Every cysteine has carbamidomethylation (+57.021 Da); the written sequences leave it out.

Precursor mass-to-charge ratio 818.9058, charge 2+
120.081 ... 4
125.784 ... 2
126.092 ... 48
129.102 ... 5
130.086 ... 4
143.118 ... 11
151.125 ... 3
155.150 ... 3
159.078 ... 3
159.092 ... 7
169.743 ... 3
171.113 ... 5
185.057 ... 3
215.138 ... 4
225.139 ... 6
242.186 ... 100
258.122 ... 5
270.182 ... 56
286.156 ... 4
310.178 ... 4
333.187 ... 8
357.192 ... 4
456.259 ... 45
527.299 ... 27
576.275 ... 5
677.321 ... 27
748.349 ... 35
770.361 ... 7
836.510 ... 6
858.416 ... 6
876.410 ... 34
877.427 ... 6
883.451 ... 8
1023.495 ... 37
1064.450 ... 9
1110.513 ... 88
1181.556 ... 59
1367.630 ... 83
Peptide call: [Acetyl]-KVWASFQATNEGTR
P(correct): 98%
Error: -2.1 ppm | Backbone bonds with an ion: 10 of 13 | Protein's organism: Homo sapiens | Precursor neutral mass: 1635.797 Da | Order taken from the database: N10-E11, G12-R14
Annotation: 242.186 [a2+], 1110.513 [y10+], 1367.630 [y12+], 1181.556 [y11+], 270.182 [b2+], 456.259 [b3+], 1023.495 [y9+], 748.349 [y7+], 876.410 [y8+], 677.321 [y6+], 527.299 [b4+], 143.118 [a1+], 333.187 [y3+], 159.092 [imm(W)], 858.416 [y8-H2O+], 258.122 [int WA], 576.275 [y5+], 171.113 [b1+], 286.156 [int VW], 120.081 [imm(F)], 357.192 [int VWA], 159.078 [int AS]

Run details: The sample derives from Homo sapiens. Enzyme used for proteolysis: trypsin. Fragmentation | HCD.